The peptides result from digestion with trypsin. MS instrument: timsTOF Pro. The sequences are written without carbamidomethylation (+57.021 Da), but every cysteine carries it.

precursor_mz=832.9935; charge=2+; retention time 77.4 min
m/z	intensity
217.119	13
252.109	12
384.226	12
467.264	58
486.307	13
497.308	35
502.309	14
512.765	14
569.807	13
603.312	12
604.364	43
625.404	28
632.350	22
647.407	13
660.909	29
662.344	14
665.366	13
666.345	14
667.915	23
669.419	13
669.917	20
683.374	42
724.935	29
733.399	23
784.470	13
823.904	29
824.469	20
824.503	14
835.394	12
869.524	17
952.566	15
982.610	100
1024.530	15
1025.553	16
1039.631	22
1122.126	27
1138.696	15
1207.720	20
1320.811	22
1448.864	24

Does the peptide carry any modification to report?
No, none to report.

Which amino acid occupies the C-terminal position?
Threonine (T)

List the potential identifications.
VGVQLKPFLPQLQPT 0.99

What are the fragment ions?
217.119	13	y2
252.109	12	unknown
384.226	12	b4
467.264	58	internal-PQLQ
486.307	13	internal-LKPF
497.308	35	b5
502.309	14	unknown
512.765	14	unknown
569.807	13	unknown
603.312	12	unknown
604.364	43	b11(2+)
625.404	28	b6
632.350	22	unknown
647.407	13	unknown
660.909	29	b12(2+)
662.344	14	unknown
665.366	13	y6-H2O
666.345	14	y6-NH3
667.915	23	unknown
669.419	13	unknown
669.917	20	unknown
683.374	42	y6
724.935	29	b13(2+)
733.399	23	unknown
784.470	13	unknown
823.904	29	unknown
824.469	20	unknown
824.503	14	unknown
835.394	12	unknown
869.524	17	b8
952.566	15	unknown
982.610	100	b9
1024.530	15	unknown
1025.553	16	unknown
1039.631	22	unknown
1122.126	27	unknown
1138.696	15	unknown
1207.720	20	b11
1320.811	22	b12
1448.864	24	b13